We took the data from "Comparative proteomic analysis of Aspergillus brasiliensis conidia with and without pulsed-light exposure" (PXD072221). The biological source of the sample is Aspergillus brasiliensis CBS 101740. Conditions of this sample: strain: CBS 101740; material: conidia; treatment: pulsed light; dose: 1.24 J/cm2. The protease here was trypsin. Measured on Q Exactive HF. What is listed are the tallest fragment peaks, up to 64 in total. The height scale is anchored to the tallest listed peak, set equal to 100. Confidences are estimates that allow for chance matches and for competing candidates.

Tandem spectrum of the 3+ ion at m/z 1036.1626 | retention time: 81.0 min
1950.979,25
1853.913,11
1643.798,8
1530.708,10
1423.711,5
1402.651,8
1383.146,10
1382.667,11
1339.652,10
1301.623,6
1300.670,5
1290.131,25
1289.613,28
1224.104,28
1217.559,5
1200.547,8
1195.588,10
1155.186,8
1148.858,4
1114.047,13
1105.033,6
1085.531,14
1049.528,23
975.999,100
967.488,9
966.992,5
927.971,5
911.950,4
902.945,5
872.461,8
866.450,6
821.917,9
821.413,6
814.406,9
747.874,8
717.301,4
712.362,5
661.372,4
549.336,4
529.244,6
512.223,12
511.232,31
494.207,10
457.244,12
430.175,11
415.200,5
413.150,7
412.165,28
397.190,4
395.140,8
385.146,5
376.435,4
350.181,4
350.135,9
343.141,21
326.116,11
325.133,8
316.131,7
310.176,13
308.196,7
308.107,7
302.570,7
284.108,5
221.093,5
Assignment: NPMSVMGYEFPPLLQTTDRDSAQAFYK (confidence 99%)
Mods: none
Calculated mass: 3105.4576 Da
Mass error: +2.7 ppm
Intensity explained: 75%
Bonds covered: 18 of 26
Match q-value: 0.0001
From protein: Peptidase metallopeptidase domain-containing protein (ASPBRDRAFT_36076, A0A1L9UZ32)
Protein positions: 230-256
Measured neutral mass: 3105.466 Da
Order not shown by the fragments: N1-M3, P12-L13, R19-D20, S21-A24, Y26-K27
Ions assigned:
* 221.09 = internal GY
* 308.20 = internal PPL
* 310.18 = y2
* 316.13 = internal PMS
* 325.13 = b3-H2O
* 326.12 = b3-NH3
* 343.14 = b3
* 350.14 = internal GYE
* 412.17 = b4-H2O
* 413.15 = b4-NH3
* 415.20 = internal PMSV
* 430.18 = b4
* 457.24 = y3
* 511.23 = b5-H2O
* 512.22 = b5-NH3
* 529.24 = b5
* 549.34 = internal PPLLQ
* 717.30 = b7
* 814.41 = y7
* 966.99 = y17-H2O 2+
* 967.49 = y17-NH3 2+
* 976.00 = y17 2+
* 1049.53 = y18 2+
* 1085.53 = y9
* 1105.03 = y19-H2O 2+
* 1114.05 = y19 2+
* 1195.59 = y20 2+
* 1200.55 = y10
* 1217.56 = b22-NH3 2+
* 1224.10 = y21 2+
* 1289.61 = y22 2+
* 1301.62 = y11
* 1382.67 = y24 2+
* 1402.65 = y12
* 1530.71 = y13
* 1643.80 = y14
* 1853.91 = y16
* 1950.98 = y17